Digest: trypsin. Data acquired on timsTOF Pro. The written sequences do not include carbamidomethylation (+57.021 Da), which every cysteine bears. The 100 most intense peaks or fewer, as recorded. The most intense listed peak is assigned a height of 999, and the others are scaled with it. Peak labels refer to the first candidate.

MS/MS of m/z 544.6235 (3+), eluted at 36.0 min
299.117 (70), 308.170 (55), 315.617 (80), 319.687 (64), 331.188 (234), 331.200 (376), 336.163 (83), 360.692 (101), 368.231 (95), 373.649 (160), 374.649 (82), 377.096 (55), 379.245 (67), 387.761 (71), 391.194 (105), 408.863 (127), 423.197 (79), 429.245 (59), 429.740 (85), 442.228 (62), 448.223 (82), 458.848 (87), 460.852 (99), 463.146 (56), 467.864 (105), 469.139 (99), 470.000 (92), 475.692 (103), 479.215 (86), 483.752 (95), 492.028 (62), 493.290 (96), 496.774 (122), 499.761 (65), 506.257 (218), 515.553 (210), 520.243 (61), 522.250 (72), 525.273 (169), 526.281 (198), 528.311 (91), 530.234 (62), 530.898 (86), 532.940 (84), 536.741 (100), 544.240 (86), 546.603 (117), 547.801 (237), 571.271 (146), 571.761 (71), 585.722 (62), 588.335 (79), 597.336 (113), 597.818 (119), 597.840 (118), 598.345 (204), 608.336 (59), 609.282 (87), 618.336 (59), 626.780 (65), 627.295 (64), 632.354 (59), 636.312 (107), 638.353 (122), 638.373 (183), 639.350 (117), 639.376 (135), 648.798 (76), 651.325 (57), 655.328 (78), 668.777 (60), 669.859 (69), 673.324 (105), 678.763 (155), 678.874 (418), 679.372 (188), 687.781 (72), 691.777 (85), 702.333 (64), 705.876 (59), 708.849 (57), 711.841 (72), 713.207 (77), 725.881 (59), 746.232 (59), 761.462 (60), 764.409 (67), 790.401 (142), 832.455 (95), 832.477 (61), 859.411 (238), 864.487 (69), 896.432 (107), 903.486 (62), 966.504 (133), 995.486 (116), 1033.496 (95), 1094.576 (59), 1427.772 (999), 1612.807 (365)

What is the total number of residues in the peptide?
The peptide is 15 residues long.

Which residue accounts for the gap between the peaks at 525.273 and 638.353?
The match is leucine or isoleucine (L/I): gap 113.080, residue mass 113.084.

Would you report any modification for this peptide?
No modifications to list.

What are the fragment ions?
308.170 -> int. IGH; 319.687 -> y6++; 331.200 -> y3+; 391.194 -> b7++; 442.228 -> int. DNVI; 448.223 -> b8++; 483.752 -> y9++; 506.257 -> int. YVKD; 525.273 -> y5+; 547.801 -> y10++; 588.335 -> y11-H2O++; 597.336 -> y11++; 597.840 -> y11++ 13C; 638.353 -> y6+; 651.325 -> b12++; 669.859 -> y12-H2O++; 678.874 -> y12++; 679.372 -> y12++ 13C; 705.876 -> y13-NH3++; 966.504 -> y9+; 1094.576 -> y10+; 1427.772 -> y13+

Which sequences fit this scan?
GFAYVKDNVIGHPSK 0.99

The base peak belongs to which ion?
Peak at m/z 1427.772, assigned y13+: the last 13 residues (AYVKDNVIGHPSK), charge 1+.

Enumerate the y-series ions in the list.
y3, y5, y6, y9, y10, y11, y12 and y13.